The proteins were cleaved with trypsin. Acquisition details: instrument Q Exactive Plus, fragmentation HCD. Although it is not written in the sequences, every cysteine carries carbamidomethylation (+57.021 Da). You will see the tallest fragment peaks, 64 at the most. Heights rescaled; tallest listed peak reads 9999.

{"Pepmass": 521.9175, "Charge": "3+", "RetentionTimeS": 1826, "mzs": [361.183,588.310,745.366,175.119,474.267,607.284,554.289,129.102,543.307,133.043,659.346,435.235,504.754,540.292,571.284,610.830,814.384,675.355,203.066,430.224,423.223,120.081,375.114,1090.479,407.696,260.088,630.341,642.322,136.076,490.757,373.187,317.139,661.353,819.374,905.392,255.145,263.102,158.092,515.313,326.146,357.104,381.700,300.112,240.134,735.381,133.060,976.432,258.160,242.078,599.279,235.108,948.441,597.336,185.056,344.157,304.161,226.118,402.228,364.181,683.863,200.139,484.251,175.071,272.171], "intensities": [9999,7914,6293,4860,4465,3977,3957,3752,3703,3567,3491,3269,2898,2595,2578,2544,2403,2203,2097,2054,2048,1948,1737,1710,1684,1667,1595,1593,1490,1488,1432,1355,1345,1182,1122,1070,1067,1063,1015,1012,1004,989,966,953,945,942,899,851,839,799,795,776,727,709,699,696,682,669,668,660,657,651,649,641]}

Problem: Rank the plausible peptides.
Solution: CRLLSDCANIGER
Estimated confidence: very strong, 99%

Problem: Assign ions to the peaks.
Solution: 133.04: a1; 158.09: y1-NH3; 175.07: internal SD-CO; 175.12: y1; 185.06: internal SD-H2O; 203.07: internal SD; 300.11: b2-NH3; 304.16: y2; 317.14: b2; 344.16: y3-NH3; 361.18: y3; 364.18: b6-H2O++; 373.19: b6++; 402.23: a3; 430.22: b3; 474.27: y4; 515.31: a4; 543.31: b4; 571.28: y5-NH3; 588.31: y5; 630.34: b5; 642.32: y6-NH3; 659.35: y6; 745.37: b6; 819.37: y7; 905.39: b7; 948.44: a8; 976.43: b8; 1090.48: b9